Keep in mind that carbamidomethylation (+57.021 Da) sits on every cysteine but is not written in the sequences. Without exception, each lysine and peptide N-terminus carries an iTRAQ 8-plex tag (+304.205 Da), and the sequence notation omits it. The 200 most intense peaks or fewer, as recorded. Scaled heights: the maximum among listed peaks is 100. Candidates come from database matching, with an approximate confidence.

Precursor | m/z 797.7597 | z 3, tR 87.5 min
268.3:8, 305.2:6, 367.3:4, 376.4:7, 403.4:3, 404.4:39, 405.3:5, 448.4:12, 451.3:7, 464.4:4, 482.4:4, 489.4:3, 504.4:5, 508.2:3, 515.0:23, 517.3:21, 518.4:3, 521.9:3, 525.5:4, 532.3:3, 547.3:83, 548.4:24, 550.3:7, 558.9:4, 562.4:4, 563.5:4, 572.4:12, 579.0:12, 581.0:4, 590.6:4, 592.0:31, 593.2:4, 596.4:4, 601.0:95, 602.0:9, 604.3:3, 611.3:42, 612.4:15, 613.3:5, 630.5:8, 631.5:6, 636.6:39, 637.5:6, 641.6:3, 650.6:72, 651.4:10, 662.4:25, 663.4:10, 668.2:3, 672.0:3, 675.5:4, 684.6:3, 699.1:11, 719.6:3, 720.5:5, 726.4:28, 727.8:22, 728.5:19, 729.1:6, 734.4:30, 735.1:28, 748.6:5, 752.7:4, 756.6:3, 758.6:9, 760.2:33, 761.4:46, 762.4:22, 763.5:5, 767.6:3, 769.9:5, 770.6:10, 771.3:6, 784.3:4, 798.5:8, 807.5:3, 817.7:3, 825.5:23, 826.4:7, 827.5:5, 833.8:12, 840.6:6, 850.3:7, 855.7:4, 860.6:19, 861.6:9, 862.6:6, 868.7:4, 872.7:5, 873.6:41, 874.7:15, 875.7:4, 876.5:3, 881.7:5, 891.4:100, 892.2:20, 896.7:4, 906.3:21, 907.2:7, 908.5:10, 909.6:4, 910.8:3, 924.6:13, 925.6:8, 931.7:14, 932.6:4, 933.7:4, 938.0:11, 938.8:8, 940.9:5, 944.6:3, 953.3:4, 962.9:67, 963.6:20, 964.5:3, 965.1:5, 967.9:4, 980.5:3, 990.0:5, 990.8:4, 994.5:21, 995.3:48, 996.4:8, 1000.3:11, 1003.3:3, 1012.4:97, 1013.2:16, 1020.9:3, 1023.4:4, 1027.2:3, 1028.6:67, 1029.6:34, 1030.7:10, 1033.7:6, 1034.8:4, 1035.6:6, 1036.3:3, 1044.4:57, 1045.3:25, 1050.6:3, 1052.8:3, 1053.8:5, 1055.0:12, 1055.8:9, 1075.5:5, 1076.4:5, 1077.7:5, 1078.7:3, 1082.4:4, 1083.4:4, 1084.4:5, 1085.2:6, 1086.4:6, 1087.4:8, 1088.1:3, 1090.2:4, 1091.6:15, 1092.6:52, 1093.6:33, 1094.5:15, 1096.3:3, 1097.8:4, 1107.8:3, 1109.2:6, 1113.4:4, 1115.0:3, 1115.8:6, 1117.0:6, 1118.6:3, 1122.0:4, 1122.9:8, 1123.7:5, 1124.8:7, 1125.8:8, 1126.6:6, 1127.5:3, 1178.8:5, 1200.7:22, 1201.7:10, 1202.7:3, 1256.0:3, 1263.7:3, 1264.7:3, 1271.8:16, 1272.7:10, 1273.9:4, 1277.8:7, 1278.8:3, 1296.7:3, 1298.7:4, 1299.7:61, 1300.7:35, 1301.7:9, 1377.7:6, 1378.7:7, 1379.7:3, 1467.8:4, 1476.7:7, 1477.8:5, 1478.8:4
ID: no confident match
Neutral mass: 2390.257 Da

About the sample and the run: Source species: Rattus rattus. Conditions of this sample: material: INS-1E insulinoma cells; strain: INS-1E. Enzyme: trypsin. Mass spectrometer LTQ Orbitrap Velos, fragmentation CID. Fragment m/z values are accurate only to about 0.5.